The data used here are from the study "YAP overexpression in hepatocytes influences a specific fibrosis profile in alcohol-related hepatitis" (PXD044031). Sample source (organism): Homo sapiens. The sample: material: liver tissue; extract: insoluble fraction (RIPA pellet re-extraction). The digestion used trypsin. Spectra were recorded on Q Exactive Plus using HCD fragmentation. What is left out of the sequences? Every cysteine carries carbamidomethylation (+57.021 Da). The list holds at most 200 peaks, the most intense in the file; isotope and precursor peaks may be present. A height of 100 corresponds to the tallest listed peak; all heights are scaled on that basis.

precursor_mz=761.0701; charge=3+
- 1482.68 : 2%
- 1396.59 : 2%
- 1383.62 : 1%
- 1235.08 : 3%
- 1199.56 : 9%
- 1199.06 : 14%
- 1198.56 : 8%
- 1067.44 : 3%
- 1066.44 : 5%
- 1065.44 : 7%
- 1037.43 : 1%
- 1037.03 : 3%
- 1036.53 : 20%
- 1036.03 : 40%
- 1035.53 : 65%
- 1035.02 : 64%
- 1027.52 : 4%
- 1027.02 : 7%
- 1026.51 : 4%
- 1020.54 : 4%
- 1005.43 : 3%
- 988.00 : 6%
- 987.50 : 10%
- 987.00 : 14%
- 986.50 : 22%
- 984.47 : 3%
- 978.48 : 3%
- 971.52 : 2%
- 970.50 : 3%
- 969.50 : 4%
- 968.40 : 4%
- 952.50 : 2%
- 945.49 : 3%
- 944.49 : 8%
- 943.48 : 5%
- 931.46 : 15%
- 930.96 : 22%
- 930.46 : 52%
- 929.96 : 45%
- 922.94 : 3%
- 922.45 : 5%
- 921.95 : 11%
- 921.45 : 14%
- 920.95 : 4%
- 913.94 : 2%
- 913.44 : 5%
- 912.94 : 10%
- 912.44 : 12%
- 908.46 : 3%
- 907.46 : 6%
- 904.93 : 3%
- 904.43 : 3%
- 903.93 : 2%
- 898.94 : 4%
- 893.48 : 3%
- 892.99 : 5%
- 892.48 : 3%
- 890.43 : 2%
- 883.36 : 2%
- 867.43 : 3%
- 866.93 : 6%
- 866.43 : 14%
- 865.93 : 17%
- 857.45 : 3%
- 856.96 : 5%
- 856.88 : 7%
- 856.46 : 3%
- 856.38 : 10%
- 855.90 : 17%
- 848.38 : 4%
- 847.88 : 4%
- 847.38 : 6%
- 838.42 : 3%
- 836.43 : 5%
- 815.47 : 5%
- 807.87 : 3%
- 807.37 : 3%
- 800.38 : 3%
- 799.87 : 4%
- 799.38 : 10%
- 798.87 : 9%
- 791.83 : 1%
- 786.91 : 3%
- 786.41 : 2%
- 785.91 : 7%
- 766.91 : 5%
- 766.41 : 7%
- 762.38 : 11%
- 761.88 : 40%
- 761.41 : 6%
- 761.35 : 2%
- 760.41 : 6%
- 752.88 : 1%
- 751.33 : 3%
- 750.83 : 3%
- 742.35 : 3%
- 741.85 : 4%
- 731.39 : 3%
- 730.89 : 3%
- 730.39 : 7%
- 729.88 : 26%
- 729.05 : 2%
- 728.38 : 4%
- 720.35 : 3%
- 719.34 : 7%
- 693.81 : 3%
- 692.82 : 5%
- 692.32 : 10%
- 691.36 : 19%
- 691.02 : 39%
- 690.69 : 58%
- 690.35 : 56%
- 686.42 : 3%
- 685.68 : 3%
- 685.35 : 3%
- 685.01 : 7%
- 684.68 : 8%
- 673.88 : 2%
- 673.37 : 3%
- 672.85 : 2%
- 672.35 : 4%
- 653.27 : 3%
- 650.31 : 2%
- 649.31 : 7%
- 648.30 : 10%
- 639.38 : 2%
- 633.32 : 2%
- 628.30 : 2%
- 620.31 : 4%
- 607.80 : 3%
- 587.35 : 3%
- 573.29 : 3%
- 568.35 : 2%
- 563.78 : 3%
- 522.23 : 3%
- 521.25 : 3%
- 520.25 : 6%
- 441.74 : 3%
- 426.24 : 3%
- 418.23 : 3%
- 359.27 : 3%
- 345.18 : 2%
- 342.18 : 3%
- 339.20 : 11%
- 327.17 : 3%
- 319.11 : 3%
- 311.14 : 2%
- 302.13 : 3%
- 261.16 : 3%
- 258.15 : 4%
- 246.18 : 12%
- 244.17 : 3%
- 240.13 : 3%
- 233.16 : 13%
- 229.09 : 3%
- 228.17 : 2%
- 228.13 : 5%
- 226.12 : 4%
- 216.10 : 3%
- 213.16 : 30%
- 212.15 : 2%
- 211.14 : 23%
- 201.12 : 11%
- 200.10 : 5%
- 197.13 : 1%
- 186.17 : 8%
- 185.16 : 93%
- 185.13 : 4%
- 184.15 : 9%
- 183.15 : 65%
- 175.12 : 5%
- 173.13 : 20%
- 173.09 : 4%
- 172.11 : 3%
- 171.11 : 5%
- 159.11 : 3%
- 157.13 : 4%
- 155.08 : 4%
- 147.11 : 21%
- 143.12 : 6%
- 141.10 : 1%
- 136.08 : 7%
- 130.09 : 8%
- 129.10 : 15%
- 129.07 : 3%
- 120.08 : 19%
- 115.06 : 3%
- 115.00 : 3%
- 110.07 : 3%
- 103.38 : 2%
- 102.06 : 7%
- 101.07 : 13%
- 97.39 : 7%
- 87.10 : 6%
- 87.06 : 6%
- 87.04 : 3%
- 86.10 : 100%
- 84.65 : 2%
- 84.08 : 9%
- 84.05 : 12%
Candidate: VIPIQCNIRNEEEVNNLVK
Est. probability: 99%
Alternative assignments: -
Mods: only the fixed ones
Chemical formula: C97H165N29O32S
Calculated mass: 2280.1896 Da
Error: -0.5 ppm
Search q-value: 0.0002
Protein: Peroxisomal trans-2-enoyl-CoA reductase (PECR, Q9BY49)
Residues: 74-92
Precursor neutral mass: 2280.188 Da
Annotated peaks: 86.10 = imm(L/I); 185.16 = a2; 1035.53 = y17(2+) M+1; 183.15 = int(IP-28); 1035.02 = y17(2+); 690.69 = y17(3+) M+1; 690.35 = y17(3+); 930.46 = y15(2+) M+1; 929.96 = y15(2+); 1036.03 = y17(2+) M+2; 691.02 = y17(3+) M+2; 213.16 = b2; 211.14 = int(IP); 930.96 = y15(2+) M+2; 986.50 = y16(2+); 147.11 = y1; 1036.53 = y17(2+) M+3; 691.36 = y17(3+) M+3; 865.93 = y14(2+); 129.10 = y1-18; 931.46 = y15(2+) M+3; 987.00 = y16(2+) M+1; 921.45 = y15-17(2+); 866.43 = y14(2+) M+1; 101.07 = imm(Q); 246.18 = y2; 84.05 = imm(E-18); 339.20 = int(PIQ); 921.95 = y15-17(2+) M+1; 987.50 = y16(2+) M+2; 184.15 = int(IP-28) M+1; 84.08 = imm(K-17); 186.17 = a2 M+1; 130.09 = y1-17; 1027.02 = y17-17(2+) M+1; 785.91 = y13(2+); 102.06 = imm(E); 866.93 = y14(2+) M+2; 988.00 = y16(2+) M+3; 87.10 = imm(L/I) M+1; 87.06 = imm(N); 228.13 = int(NI); 922.45 = y15-17(2+) M+2; 815.47 = y7; 1027.52 = y17-17(2+) M+2; 672.35 = y11(2+); 1026.51 = y17-17(2+); 920.95 = y15-18(2+); 867.43 = y14(2+) M+3; 342.18 = int(NNL); 587.35 = y5; 922.94 = y15-17(2+) M+3; 359.27 = y3; 229.09 = int(NN); 786.91 = y13(2+) M+2; 686.42 = y6; 212.15 = int(IP) M+1; 786.41 = y13(2+) M+1; 228.17 = y2-18; 672.85 = y11(2+) M+1